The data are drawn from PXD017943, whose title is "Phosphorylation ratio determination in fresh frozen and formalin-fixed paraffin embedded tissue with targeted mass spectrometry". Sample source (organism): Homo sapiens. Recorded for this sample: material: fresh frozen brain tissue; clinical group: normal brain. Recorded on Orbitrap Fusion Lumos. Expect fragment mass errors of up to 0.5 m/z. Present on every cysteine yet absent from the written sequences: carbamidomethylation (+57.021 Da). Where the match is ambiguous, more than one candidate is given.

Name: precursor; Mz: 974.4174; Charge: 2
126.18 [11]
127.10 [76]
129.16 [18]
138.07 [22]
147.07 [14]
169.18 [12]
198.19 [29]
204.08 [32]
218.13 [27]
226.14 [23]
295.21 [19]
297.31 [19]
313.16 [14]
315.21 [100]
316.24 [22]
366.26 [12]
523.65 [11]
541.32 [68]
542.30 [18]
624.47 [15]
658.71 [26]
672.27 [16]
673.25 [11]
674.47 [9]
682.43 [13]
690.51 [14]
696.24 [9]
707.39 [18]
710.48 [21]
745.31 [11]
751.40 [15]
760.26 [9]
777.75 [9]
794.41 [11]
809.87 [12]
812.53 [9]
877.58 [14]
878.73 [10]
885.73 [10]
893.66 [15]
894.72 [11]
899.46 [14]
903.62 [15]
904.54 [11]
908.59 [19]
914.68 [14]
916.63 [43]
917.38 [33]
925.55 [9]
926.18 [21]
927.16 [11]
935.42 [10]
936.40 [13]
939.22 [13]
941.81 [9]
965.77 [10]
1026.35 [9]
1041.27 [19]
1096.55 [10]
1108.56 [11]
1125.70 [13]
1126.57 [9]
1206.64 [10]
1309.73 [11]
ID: GCNPSGHTQSVTT(ph)PEPAK [high, 90%]; or GCNPSGHTQSVT(ph)TPEPAK [very low, 5%]
Modifications: phosphorylation on T13; Molecular formula: C76H123N24O32PS; Monoisotopic mass: 1946.8194 Da; Error: +0.5 ppm; Explained intensity: 26%; From protein: Breast carcinoma-amplified sequence 1 (BCAS1, O75363); Protein positions: 342-359; Protein's organism: Homo sapiens
Interpreted peaks (best match):
315.21 y3
541.32 y5
218.13 b2 or y2
297.31 y3-H2O
542.30 y5 isotope
129.16 y1-H2O
147.07 y1
1108.56 b11-NH3
794.41 b8-NH3
1026.35 b10
925.55 precursor-H3PO4^2